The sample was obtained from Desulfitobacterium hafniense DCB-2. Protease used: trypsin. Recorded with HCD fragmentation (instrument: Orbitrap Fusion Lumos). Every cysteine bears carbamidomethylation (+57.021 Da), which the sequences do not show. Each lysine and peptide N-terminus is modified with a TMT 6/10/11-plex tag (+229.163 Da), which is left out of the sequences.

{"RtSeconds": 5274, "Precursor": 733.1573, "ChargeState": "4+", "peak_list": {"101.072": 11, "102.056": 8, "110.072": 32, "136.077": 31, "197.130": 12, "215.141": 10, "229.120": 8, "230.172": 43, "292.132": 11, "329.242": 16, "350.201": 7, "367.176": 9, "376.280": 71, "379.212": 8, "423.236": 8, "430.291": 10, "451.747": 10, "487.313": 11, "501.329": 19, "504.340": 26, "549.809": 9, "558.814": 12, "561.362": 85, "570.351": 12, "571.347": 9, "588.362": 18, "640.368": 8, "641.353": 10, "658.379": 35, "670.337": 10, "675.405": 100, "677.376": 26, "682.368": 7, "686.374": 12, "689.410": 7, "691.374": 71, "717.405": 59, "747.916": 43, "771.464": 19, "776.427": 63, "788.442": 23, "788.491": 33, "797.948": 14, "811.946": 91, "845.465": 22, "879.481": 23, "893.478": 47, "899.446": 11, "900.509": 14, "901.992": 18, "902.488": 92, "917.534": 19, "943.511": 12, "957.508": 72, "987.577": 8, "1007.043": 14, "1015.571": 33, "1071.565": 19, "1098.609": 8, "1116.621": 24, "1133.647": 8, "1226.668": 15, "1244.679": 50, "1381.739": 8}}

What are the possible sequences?
VTASEAGGITQHIGAYQVEINGQK
How sure: 0.99

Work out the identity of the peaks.
* 376.280 = y1 +K
* 504.340 = y2 +Q
* 561.362 = y3 +G
* 675.405 = y4 +N
* 788.491 = y5 +I
* 917.534 = y6 +E
* 329.242 = b1 +V
* 430.291 = b2 +T
* 501.329 = b3 +A
* 588.362 = b4 +S
* 717.405 = b5 +E
* 788.442 = b6 +A
* 845.465 = b7 +G
* 902.488 = b8 +G
* 1015.571 = b9 +I
* 1116.621 = b10 +T
* 1244.679 = b11 +Q
* 1381.739 = b12 +H
* 691.374 = b12^2
* 747.916 = b13^2 +I
* 776.427 = b14^2 +G
* 811.946 = b15^2 +A
* 893.478 = b16^2 +Y
* 957.508 = b17^2 +Q
* 1007.043 = b18^2 +V
* 1071.565 = b19^2 +E
* 487.313 = y2-17
* 658.379 = y4-17
* 771.464 = y5-17
* 900.509 = y6-17
* 570.351 = b4-18
* 1098.609 = b10-18
* 1226.668 = b11-18
* 682.368 = b12-18^2
* 689.410 = a5
* 987.577 = a9
* 197.130 = internal-IT-18
* 215.141 = internal-IT
* 229.120 = internal-VE
* 292.132 = internal-YQ
* 367.176 = internal-TQH
* 379.212 = internal-QHI
* 101.072 = imm(Q)
* 102.056 = imm(E)
* 110.072 = imm(H)
* 136.077 = imm(Y)
* 230.172 = cleaved tag

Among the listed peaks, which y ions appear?
y1, y2, y3, y4, y5 and y6.

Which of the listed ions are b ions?
b1, b2, b3, b4, b5, b6, b7, b8, b9, b10, b11, b12, b13, b14, b15, b16, b17, b18 and b19.

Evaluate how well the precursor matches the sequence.
The calculated value is m/z 733.1500, and the resulting error is +9.9 ppm.